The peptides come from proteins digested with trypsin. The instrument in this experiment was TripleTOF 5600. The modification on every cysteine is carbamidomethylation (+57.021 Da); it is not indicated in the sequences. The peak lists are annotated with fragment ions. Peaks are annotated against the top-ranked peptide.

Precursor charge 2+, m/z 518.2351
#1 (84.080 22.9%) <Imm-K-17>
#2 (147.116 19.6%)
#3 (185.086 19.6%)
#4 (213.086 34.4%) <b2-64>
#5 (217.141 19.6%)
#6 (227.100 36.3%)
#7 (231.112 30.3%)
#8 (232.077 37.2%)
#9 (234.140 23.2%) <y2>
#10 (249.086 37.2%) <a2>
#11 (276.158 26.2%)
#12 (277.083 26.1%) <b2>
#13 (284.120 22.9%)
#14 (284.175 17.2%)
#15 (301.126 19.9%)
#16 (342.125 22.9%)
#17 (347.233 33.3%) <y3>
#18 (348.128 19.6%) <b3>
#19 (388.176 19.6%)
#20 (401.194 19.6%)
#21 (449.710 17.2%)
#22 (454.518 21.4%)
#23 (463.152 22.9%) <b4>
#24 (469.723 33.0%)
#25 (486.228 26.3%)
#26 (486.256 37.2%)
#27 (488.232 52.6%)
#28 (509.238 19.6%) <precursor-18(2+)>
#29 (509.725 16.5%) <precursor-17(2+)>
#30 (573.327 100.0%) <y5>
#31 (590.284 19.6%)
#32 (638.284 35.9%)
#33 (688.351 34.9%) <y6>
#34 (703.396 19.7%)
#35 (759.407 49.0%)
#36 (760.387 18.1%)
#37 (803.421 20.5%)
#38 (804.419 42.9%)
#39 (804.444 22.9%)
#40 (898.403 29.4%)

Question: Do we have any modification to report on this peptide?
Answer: Yes (oxidation on M1).

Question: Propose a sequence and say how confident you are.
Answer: M(+15.99)EADPELSK (almost certain)

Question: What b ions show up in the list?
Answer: b2, b3 and b4.

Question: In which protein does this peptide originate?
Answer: U5 small nuclear ribonucleoprotein 200 kDa helicase (SNRNP200, O75643), residues 350 to 358.